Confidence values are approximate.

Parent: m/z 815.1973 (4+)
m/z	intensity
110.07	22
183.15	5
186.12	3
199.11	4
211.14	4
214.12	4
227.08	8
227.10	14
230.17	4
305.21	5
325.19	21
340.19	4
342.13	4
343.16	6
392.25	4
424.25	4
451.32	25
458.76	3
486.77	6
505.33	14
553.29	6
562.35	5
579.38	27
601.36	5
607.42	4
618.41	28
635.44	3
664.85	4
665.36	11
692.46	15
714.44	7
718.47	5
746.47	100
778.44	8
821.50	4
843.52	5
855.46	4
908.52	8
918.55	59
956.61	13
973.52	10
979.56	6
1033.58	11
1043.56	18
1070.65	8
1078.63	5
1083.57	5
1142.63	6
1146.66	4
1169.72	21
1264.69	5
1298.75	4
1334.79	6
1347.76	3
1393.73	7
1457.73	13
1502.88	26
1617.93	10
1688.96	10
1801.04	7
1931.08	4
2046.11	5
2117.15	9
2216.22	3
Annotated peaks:
y1 +K[+304.2071]: 451.32
y2 +R: 607.42
y9: 1334.79
y11 +PA: 1502.88
y14 +LAN: 1801.04
b4: 665.36
b5 +I: 778.44
b7++ +HG: 486.77
b8 +A: 1043.56
b9 +V: 1142.63
b11++ +AD: 664.85
b12 +E: 1457.73
b4-CH4SO: 601.36
b5-CH4SO: 714.44
b7-CH4SO: 908.52
b8-CH4SO: 979.56
b9-CH4SO: 1078.63
b11-CH4SO: 1264.69
b12-CH4SO: 1393.73
imm. H: 110.07
tag ion: 305.21
Proposed peptide: [+304.2071]-GM[+15.9949]GVIHGAVADELANPASAILDIDRK[+304.2071]
P(correct): 90%
Close rivals: none close
Modifications: a TMTpro tag on the N-terminus, oxidation on M2 and a TMTpro tag on K26
Elemental formula: C129[13C]14H239N35[15N]4O44S
Calculated monoisotopic mass: 3256.7735 Da
Mass error: -4.1 ppm
Cleavages seen: 11 of 25
Measured neutral mass: 3256.760 Da

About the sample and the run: For digestion, trypsin was used. MS instrument: Orbitrap Exploris 480. The peak lists were processed by MaxQuant, which moves fragments of known charge to their 1+ m/z.